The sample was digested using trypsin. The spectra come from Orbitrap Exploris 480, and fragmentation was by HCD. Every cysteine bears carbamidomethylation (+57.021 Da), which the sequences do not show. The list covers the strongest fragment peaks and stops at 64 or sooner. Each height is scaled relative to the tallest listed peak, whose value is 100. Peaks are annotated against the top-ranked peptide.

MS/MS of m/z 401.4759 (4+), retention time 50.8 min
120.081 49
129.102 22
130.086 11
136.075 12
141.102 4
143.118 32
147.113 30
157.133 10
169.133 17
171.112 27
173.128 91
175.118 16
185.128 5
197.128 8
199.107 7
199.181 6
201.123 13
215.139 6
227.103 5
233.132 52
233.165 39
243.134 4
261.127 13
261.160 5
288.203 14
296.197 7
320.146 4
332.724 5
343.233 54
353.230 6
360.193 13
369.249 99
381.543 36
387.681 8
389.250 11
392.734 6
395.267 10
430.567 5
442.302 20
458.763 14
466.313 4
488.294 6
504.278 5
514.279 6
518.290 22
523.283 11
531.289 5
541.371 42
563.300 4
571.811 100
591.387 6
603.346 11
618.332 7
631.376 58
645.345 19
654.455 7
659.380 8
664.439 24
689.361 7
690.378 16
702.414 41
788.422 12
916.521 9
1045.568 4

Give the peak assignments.
120.081 = imm. F; 173.128 = a2; 175.118 = y1; 201.123 = b2; 288.203 = y2; 296.197 = b3-18; 381.543 = y9(3+); 430.567 = y10(3+); 458.763 = y7(2+); 514.279 = y8-18(2+); 523.283 = y8(2+); 531.289 = y4; 563.300 = y9-17(2+); 571.811 = y9(2+); 645.345 = y10(2+); 659.380 = y5; 788.422 = y6; 916.521 = y7; 1045.568 = y8

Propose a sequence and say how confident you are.
1. SLLFPEKEKNELR: high
Probable co-eluting peptide: M[Oxidation]IVVPVK, 2+, precursor 401.25. Ions: 147.113 = y1; 261.127 = b2; 343.233 = y3; 360.193 = b3; 442.302 = y4; 541.371 = y5; 654.455 = y6